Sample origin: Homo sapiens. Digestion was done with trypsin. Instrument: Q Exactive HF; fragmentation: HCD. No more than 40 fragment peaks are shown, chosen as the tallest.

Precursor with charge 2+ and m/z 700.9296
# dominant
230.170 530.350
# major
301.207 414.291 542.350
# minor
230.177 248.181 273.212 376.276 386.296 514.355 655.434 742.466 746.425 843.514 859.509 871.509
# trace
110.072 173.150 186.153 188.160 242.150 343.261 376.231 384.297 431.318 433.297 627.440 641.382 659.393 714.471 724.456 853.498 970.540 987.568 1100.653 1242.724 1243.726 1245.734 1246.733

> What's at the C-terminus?
K (lysine).

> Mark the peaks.
y1 +K(+229.16) at 376.276; y2 +G at 433.297; y3 +P at 530.350; y4 +E at 659.393; y5 +S at 746.425; y6 +L at 859.509; y7 +Q at 987.568; y8 +L at 1100.653; b1 +(+229.16)-A at 301.207; b2 +L at 414.291; b3 +Q at 542.350; b4 +L at 655.434; b5 +S at 742.466; b6 +E at 871.509; y4-H2O at 641.382; y7-NH3 at 970.540; b5-H2O at 724.456; b6-H2O at 853.498; a1 at 273.212; a2 at 386.296; a3 at 514.355; a4 at 627.440; a5 at 714.471; a6 at 843.514; int. LQ at 242.150; intact tag at 230.170

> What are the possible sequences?
(+229.16)-ALQLSEPGK(+229.16), probability 0.99

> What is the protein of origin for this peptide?
Transmembrane protein 126A (TMEM126A, Q9H061), residues 184 to 192.